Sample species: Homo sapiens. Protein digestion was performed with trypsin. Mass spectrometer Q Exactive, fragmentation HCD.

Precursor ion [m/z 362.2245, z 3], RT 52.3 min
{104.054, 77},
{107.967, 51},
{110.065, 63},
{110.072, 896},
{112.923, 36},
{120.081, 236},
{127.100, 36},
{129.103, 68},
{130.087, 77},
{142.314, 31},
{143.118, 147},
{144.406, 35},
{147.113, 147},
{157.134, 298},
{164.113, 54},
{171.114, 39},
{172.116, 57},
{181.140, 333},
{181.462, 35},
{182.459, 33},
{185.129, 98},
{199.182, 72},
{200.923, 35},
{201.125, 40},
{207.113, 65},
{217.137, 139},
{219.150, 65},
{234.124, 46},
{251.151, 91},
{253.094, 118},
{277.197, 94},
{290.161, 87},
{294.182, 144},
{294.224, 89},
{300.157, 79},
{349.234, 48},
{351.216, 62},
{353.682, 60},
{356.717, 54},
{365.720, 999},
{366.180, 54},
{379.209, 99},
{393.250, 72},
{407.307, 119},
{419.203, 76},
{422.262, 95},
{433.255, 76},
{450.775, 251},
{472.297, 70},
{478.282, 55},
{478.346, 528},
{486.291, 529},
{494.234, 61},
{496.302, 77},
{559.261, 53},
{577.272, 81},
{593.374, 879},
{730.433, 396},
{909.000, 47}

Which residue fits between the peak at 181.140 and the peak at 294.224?
The difference is 113.084, which corresponds to leucine or isoleucine (L/I), residue mass 113.084.

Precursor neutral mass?
Mass (neutral) 1083.652 Da, computed as (m/z − 1.00728) × 3.

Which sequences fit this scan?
{"LAGLHDAILR[+6.0201]": "99%"}

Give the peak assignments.
110.072  imm. H
143.118  internal-GL-28
157.134  a2
164.113  y1-17
171.114  internal-GL
181.140  y1
185.129  b2
251.151  internal-LH
253.094  internal-HD
277.197  y2-17
294.224  y2
300.157  internal-DAI
356.717  y6-18(2+)
365.720  y6(2+)
366.180  internal-LHD
379.209  internal-AGLH
407.307  y3
422.262  y7(2+)
450.775  y8(2+)
478.346  y4
486.291  y9(2+)
593.374  y5
730.433  y6

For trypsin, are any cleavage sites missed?
Count: 0.

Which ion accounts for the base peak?
The peak at m/z 365.720 is y6(2+): the last 6 residues (HDAILR), charge 2+.